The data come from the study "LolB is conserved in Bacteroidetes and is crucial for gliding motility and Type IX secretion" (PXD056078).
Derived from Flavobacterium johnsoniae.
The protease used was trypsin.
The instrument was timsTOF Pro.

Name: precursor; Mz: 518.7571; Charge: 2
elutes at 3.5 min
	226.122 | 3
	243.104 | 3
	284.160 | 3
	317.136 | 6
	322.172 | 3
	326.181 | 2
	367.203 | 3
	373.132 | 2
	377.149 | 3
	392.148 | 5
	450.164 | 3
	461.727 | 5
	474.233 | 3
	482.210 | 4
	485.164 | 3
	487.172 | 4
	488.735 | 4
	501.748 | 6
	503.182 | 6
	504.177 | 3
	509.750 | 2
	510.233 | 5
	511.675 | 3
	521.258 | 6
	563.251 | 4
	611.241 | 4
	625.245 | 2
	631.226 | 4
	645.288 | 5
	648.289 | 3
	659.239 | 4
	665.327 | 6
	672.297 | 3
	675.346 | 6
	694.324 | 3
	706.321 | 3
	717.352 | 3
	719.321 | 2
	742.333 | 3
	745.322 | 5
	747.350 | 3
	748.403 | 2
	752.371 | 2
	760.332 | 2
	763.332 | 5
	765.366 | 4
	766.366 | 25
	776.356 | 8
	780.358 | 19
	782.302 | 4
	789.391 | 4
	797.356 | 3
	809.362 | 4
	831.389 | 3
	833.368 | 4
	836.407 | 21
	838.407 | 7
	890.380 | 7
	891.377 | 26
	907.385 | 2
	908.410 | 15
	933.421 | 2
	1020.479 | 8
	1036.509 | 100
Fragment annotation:
- 509.750: prec-H2O(2+)
- 648.289: b5
- 665.327: y6
- 763.332: y7-NH3
- 776.356: b7
- 780.358: y7
- 891.377: y8-NH3
- 908.410: y8
- 1036.509: prec
Best match: KQDFEGANK
P(correct): 99%
Not ruled out: none
PTMs: none; Molecular formula: C44H69N13O16; Mass error: +1.1 ppm; Share of listed intensity explained: 43%; Cleavages seen: 5 of 8; Protein match: DUF2892 domain-containing protein (SAMN05444388_10382, A0A1M7DX48); Position in protein: 59-67; Taxon: Flavobacterium johnsoniae; Order not fixed by the main ion series: F4-E5, G6-A7, N8-K9